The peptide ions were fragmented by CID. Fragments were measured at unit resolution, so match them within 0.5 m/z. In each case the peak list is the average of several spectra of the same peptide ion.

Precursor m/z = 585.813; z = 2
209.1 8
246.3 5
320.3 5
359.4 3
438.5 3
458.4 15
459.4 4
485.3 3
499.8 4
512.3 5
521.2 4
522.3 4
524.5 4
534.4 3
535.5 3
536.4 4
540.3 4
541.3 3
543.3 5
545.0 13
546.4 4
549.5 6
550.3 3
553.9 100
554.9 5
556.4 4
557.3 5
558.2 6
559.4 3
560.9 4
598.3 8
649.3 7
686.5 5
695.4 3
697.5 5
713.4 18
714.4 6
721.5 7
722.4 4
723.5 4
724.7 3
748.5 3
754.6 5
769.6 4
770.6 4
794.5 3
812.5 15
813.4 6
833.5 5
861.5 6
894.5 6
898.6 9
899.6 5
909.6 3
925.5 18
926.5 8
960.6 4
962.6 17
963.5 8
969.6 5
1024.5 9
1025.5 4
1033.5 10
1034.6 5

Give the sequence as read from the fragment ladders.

The precursor ion at m/z 585.813 carries charge 2+, so its neutral mass is 1169.611 Da.

The y series is read from the C-terminus and starts from water plus a proton (19.018):
y2 246.3: +227.3 = tentatively A + R, or K/Q + V, or L/I + N, order unknown
y3 359.4: +113.1 = L/I
y4 458.4: +99.0 = V
y6 686.5: +228.1 = tentatively D + L/I, or E + V, or M + P, or N + N, order unknown
y7 833.5: +147.0 = a mass that would fit F, or M(+15.99)
y8 962.6: +129.1 = E
y9 1033.5: +70.9 = A
Beyond the last y ion, up to the whole peptide (MH+): 137.1 = H

b series, N-terminal end first, starting from the mass of a proton (1.007):
b2 209.1: +208.1 = tentatively A + H, order unknown
b4 485.3: +276.2 = tentatively E + F, or E + M(+15.99), or L/I + Y, order unknown
b5 598.3: +113.0 = L/I
b6 713.4: +115.1 = D
b7 812.5: +99.1 = V
b8 925.5: +113.0 = L/I
b9 1024.5: +99.0 = V
Subtract the last b ion from the whole peptide (MH+, less water): 128.1 = K/Q

These singly charged ions give only part of the sequence: HAE<147.0>LDVLV(K/Q). Each L may be isoleucine.

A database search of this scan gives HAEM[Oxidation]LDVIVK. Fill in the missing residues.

147.0: M[Oxidation], 147.035 by calculation
Peptide mass: 1169.611 Da (calculated).

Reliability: secure, 99%
Labelled peaks:
246.3  y2
359.4  y3
458.4  y4
686.5  y6
833.5  y7
962.6  y8
1033.5  y9
209.1  b2
485.3  b4
598.3  b5
713.4  b6
812.5  b7
925.5  b8
1024.5  b9
556.4  y5-NH3
695.4  b6-H2O
459.4  y4 13C
714.4  b6 13C
813.4  b7 13C
926.5  b8 13C
963.5  y8 13C
1025.5  b9 13C
1034.6  y9 13C